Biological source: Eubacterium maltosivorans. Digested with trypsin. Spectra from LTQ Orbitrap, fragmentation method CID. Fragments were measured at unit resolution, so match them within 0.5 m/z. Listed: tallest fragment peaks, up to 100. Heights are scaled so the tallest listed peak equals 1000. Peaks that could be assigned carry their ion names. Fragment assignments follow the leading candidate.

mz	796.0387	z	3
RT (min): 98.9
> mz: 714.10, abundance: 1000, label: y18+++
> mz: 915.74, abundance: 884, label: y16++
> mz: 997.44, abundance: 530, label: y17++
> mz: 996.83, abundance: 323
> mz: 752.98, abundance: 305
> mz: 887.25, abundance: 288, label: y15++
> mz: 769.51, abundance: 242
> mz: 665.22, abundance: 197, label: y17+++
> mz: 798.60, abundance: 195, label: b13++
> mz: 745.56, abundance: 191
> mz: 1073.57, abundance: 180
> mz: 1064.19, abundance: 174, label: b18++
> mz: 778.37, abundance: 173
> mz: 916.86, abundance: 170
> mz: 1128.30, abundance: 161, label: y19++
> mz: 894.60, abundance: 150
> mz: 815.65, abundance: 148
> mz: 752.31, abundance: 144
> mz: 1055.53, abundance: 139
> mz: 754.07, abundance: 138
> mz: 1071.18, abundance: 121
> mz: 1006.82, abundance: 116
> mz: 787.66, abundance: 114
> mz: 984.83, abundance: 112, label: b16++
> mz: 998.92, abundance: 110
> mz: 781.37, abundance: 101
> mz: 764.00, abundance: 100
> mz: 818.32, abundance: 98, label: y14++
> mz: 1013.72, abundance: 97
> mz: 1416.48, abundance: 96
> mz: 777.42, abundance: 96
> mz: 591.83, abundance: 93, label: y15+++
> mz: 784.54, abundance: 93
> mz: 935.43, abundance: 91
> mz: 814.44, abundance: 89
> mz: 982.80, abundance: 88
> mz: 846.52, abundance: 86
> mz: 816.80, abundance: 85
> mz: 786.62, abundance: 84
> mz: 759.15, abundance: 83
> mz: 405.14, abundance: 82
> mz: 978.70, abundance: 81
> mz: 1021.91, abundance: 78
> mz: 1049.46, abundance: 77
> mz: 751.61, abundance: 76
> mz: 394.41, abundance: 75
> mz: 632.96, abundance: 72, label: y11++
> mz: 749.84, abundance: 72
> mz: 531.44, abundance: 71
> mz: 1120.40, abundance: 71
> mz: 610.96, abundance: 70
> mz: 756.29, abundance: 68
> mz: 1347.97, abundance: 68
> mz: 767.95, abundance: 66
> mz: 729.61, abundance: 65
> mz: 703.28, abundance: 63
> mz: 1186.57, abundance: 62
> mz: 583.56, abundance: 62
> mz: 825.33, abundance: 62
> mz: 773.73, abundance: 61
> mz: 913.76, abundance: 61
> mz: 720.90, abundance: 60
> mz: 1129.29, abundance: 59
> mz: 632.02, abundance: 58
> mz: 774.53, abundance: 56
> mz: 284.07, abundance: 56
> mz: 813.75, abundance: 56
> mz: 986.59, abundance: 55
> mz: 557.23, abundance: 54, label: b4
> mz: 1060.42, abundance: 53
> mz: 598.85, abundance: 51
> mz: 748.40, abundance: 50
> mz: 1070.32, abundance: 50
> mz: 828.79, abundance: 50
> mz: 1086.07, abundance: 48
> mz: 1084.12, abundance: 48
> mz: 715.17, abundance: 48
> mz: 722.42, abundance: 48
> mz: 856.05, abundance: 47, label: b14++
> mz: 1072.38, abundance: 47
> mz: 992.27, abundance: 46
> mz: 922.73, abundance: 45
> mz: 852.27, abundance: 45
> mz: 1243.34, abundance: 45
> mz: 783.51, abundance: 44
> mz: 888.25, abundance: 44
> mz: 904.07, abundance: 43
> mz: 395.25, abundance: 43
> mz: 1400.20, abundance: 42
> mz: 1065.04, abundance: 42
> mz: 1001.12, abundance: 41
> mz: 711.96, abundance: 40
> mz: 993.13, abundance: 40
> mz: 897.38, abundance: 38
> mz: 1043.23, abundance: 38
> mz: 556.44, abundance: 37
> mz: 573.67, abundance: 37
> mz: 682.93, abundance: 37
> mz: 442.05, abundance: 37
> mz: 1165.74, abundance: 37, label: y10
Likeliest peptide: MDFYGHEELVFARDEETGLK 0.99
Chemical formula: C106H156N26O35S
Calculated monoisotopic mass: 2385.0947 Da
Precursor error: -0.2 ppm
Backbone bonds with an ion: 12 of 19
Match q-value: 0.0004
Taxon: Eubacterium maltosivorans
Precursor neutral mass: 2385.094 Da
Order not shown by the fragments: E7-L9, F11-R13, T17-G18, L19-K20